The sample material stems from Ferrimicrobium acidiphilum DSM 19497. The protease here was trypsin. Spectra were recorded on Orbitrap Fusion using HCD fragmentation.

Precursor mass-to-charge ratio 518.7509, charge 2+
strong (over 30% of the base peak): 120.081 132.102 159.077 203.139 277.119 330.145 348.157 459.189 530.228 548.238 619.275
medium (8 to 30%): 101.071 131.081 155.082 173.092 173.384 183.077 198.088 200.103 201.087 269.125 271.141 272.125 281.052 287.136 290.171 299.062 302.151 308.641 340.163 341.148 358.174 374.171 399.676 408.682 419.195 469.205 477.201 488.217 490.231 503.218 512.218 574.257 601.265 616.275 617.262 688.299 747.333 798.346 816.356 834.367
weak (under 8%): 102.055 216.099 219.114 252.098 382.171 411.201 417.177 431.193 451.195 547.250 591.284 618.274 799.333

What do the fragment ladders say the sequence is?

Given a precursor m/z of 518.7509 and a charge of 2+, the neutral mass equals 1035.487 Da.

y series from the C-terminal end, starting value H2O + H+ (19.018):
y1 132.102: +113.084 = L/I
y2 203.139: +71.037 = A
y3 290.171: +87.032 = S
Delta (MH+ - last y): 746.32 = an unresolved gap

b series from the N-terminal end, starting value H+ (1.007):
b2 201.087: +200.080 = a gap, perhaps A + E
b3 348.157: +147.070 = F
b4 477.201: +129.044 = E
b5 548.238: +71.037 = A
b6 619.275: +71.037 = A
b7 747.333: +128.058 = Q
b8 834.367: +87.034 = S
Remainder from the last b ion to MH+ minus water: 184.12 = a gap, perhaps A + L/I

Result: <gap 200.080>FEAAQSAL, incomplete where a mass is shown. Any L could be I.

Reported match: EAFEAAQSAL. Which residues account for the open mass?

EA accounts for the 200.080 gap (calc. 200.080).
Its calculated mass is 1035.487 Da, and the precursor gives 1035.487.

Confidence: 0.99
Marked peaks: y1+ (132.102) | y2+ (203.139) | y3+ (290.171) | b2+ (201.087) | b3+ (348.157) | b4+ (477.201) | b5+ (548.238) | b6+ (619.275) | b7+ (747.333) | b8+ (834.367) | b2-H2O+ (183.077) | b3-H2O+ (330.145) | b4-H2O+ (459.189) | b5-H2O+ (530.228) | b6-H2O+ (601.265) | b8-H2O+ (816.356) | a1+ (102.055) | a2+ (173.092) | a6+ (591.284) | SA-CO internal (131.081) | SA internal (159.077) | QS-H2O internal (198.088) | AQ internal (200.103) | QS internal (216.099) | AF internal (219.114) | AQS-H2O internal (269.125) | AAQ internal (271.141) | EAA internal (272.125) | FE internal (277.119) | AQS internal (287.136) | AAQS internal (358.174) | AFEA internal (419.195) | immonium Q (101.071) | immonium F (120.081)